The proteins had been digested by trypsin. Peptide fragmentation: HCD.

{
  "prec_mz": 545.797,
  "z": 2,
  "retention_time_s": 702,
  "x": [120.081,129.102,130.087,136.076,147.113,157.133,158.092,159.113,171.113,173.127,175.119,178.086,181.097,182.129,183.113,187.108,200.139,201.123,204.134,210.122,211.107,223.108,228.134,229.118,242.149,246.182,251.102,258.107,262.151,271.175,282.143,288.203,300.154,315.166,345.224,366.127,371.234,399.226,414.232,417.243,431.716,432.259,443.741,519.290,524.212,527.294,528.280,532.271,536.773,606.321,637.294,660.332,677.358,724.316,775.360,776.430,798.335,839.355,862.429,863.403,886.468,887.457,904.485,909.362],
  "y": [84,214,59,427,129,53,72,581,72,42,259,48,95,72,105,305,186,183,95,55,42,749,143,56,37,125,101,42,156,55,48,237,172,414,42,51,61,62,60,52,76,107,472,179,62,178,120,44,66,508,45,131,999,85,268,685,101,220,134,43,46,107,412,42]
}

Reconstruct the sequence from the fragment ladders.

Precursor at m/z 545.797 and 2+, hence neutral mass 1089.579 Da.

y-ion ladder, read starting at the C-terminus, from H2O plus a proton (19.018):
y1 175.119: +156.101 = R
y2 288.203: +113.084 = L/I
y3 345.224: +57.021 = G
y4 432.259: +87.035 = S
y5 519.290: +87.031 = S
y6 606.321: +87.031 = S
y7 677.358: +71.037 = A
y8 776.430: +99.072 = V
y9 904.485: +128.055 = Q
From the last y ion up to MH+: 186.10 = perhaps S + V (order unknown)

b ions in order from the N-terminus, measured from a proton (1.007):
b2 187.108: +186.101 = perhaps S + V (order unknown)
b3 315.166: +128.058 = Q
b4 414.232: +99.066 = V

Combined: [186.101 Da]QVASSSGLR. These steps give only the mass of each gap. L = Leu or Ile.

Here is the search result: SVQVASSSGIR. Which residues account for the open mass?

Gap 186.101 -> SV (186.100)
The whole peptide comes to 1089.578 Da, against 1089.579 measured.

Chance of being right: 99%
Ion assignments: 175.119: y(1); 288.203: y(2); 345.224: y(3); 432.259: y(4); 519.290: y(5); 606.321: y(6); 677.358: y(7); 776.430: y(8); 904.485: y(9); 187.108: b(2); 315.166: b(3); 414.232: b(4); 158.092: y(1)-NH3; 271.175: y(2)-NH3; 660.332: y(7)-NH3; 886.468: y(9)-H2O; 887.457: y(9)-NH3; 443.741: y(9)-H2O++; 159.113: a(2); 171.113: int VA; 200.139: int VQ-CO; 228.134: int VQ